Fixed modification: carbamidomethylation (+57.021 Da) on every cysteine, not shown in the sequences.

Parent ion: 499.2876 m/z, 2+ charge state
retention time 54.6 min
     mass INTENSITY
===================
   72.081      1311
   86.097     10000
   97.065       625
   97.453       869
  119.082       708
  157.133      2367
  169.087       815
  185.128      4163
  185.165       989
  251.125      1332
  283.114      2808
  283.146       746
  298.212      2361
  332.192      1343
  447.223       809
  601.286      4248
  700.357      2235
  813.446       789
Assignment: IAVLGFSYK (confidence 55%)
Matched peaks: 86.097 [immonium L/I], 185.128 [b2], 157.133 [a2], 72.081 [immonium V], 813.446 [y7]

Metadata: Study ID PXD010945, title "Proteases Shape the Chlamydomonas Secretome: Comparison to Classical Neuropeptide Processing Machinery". The origin of the sample is Chlamydomonas reinhardtii. Conditions of this sample: material: soluble secretome of mating gametes; extract: SDS-PAGE gel slice, tryptic digest. Digestion: trypsin. The instrument was Orbitrap Fusion.